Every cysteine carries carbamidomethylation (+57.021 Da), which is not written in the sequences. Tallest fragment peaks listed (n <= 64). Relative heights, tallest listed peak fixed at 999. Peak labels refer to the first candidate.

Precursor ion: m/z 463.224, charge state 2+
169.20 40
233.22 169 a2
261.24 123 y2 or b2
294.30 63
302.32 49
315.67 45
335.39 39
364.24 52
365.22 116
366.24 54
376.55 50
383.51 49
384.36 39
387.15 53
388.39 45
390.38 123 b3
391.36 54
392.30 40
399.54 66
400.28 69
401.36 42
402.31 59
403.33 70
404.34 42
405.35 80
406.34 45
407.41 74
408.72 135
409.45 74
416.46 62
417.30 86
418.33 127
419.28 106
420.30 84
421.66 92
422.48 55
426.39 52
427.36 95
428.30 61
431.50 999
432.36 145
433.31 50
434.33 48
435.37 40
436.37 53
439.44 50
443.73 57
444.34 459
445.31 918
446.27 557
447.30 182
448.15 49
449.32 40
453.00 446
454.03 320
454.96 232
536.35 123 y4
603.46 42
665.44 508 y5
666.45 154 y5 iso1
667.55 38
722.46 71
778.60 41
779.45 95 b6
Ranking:
#1 FLEQM[+15.9949]NK (prob. 60%)
#2 M[+15.9949]LESSSQK (prob. 30%)
Precursor neutral mass: 924.433 Da

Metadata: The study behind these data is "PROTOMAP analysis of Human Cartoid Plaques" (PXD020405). The sample derives from Homo sapiens. Sample conditions: material: carotid atherosclerotic plaque tissue; clinical group: carotid atherosclerosis; method: SDS-PAGE in-gel tryptic digest, label-free LC-MS/MS; fraction: gel band 16. Proteolysis was carried out with trypsin. For these spectra the fragmentation method was CID. Fragments were measured at unit resolution, so match them within 0.5 m/z.